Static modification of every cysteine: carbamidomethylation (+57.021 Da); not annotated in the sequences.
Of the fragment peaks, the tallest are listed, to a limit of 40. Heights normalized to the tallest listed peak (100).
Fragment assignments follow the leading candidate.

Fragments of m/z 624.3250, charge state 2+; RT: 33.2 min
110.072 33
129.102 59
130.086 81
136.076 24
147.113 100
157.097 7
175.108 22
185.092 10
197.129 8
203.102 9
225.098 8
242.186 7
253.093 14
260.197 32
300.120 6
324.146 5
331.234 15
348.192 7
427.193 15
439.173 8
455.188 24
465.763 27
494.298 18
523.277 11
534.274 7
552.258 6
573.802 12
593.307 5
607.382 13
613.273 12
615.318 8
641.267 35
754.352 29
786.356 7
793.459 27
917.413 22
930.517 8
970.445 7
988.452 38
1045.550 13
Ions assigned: 147.113: y1 +K, 260.197: y2 +I, 331.234: y3 +A, 494.298: y4 +Y, 607.382: y5 +I, 793.459: y6 +W, 930.517: y7 +H, 465.763: y7^2+, 1045.550: y8 +D, 523.277: y8^2+, 573.802: y9^2+ +T, 203.102: b2 +TT, 455.188: b4 +DH, 641.267: b5 +W, 754.352: b6 +I, 917.413: b7 +Y, 988.452: b8 +A, 129.102: y1-H2O, 130.086: y1-NH3, 242.186: y2-H2O, 185.092: b2-H2O, 300.120: b3-H2O, 970.445: b8-H2O, 175.108: a2, 427.193: a4, 613.273: a5, 615.318: precursor-H2O^2+, 225.098: internal DH-CO, 253.093: internal DH, 324.146: internal HW, 348.192: internal IYA, 439.173: internal DHW, 534.274: internal WIYA, 552.258: internal DHWI, 110.072: immonium H, 136.076: immonium Y
Candidate: TTDHWIYAIK
Confidence: very strong, 99%
Other contenders: none
Molecular formula: C59H86N14O16
Monoisotopic mass: 1246.6346 Da
Precursor error: +0.7 ppm
Explained intensity: 97%
Backbone bonds with an ion: 9 of 9
Organism: Myxococcus xanthus
Measured neutral mass: 1246.635 Da
Stretches of unproven order: none

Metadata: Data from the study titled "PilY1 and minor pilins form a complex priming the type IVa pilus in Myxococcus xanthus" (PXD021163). Sample from Myxococcus xanthus DK 1622. The sample: strain: DK1622 derivative. The digesting enzyme was trypsin. Analysis was carried out on Q Exactive.